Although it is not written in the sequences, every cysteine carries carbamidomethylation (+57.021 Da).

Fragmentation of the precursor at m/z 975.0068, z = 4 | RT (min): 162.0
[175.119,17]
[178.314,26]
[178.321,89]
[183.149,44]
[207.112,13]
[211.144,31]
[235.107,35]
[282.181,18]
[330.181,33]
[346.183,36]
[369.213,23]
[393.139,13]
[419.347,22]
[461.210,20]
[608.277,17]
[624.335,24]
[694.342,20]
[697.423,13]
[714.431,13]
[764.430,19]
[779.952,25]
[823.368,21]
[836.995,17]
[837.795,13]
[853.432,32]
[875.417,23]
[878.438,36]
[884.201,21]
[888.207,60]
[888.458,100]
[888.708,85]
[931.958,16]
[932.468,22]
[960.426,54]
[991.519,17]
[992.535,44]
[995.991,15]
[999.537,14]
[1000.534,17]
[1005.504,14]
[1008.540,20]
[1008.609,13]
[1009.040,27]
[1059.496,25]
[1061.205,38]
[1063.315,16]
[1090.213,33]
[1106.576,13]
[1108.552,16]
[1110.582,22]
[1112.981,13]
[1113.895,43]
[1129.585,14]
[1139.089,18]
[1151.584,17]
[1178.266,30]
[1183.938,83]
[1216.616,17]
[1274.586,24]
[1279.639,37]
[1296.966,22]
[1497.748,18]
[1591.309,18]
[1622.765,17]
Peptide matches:
#1 FSIPLASPAQVLDPDKNIQLGAAYLSQVHSQFN[Deamidated]GNR: 98%
Mods: deamidation on N33; Calculated mass: 3895.9857 Da; Error: +3.2 ppm; Neutral mass: 3895.998 Da; Residues whose order the peaks leave open: F1-S2, P8-D13, P14-I18, G21-Y24, S26-Q27, S30-Q31, G34-N35
Ions assigned:
  175.119 y1
  183.149 int(IP-28)
  207.112 a2
  211.144 int(IP)
  235.107 b2
  282.181 int(PLA)
  330.181 b3-18
  346.183 y3
  369.213 int(PLAS)
  461.210 y4
  608.277 y5
  624.335 int(PAQVLD)
  694.342 y12^2
  823.368 y7
  853.432 y23^3
  875.417 y16^2
  888.207 y33^4
  888.458 y33^4 13C
  888.708 y33^4 13C2
  931.958 y17^2
  932.468 y17^2 13C
  960.426 y8
  995.991 y18^2
  1009.040 b19-18^2
  1059.496 y9
  1061.205 y29^3
  1090.213 y30^3
  1113.895 y31^3
  1151.584 y32^3
  1183.938 y33^3
  1274.586 y11
  1279.639 y23^2
  1591.309 y29^2

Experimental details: The sample: organism: Homo sapiens; method: Orbitrap Fusion Lumos, trypsin digest, EThcD. Digestion: trypsin. Fragmentation: HCD.